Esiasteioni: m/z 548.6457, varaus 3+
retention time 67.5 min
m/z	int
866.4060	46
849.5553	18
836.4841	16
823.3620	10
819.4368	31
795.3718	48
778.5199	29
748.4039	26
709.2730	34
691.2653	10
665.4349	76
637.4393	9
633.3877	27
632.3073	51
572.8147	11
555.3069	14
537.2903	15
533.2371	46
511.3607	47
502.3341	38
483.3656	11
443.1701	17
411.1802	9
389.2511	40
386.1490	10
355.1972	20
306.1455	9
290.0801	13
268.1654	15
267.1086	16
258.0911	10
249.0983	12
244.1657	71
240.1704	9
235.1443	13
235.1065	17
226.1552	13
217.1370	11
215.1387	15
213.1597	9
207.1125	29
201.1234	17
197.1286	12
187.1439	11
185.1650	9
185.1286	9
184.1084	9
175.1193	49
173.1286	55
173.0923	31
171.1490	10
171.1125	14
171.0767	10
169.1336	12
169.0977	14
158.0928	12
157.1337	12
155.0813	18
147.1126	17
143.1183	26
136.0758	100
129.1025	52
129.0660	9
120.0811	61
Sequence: KLVGLPGIAYVC[Carbamidomethyl]EPK
Est. probability: 99%
PTMs: carbamidomethylation on C12; Bond coverage: 8 of 14; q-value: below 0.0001; From protein: DNA ligase (ligA, Q1D0P7); Position in protein: 103-117; Taxon: Myxococcus xanthus; Precursor neutral mass: 1642.915 Da
Identified fragments: 147.11 -> y1; 244.17 -> y2; 533.24 -> y4; 632.31 -> y5; 795.37 -> y6; 866.41 -> y7; 511.36 -> b5; 665.43 -> b7; 778.52 -> b8; 849.56 -> b9; 129.10 -> y1-H2O; 226.16 -> y2-H2O; 355.20 -> y3-H2O; 483.37 -> a5; 637.44 -> a7; 268.17 -> int GLP; 136.08 -> immonium Y
Probable co-eluting peptide: EHPC[Carbamidomethyl]QGLADMLTLR/3 at m/z 547.60, with 175.12 -> y1; 267.11 -> b2; 389.25 -> y3; 502.33 -> y4; 709.27 -> b6; 748.40 -> y6; 819.44 -> y7

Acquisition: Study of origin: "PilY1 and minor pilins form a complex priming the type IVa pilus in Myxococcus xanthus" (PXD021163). The sample was prepared from Myxococcus xanthus DK 1622. Conditions of this sample: strain: DK1622 derivative. Proteins were cut into peptides with trypsin. Source instrument: Q Exactive.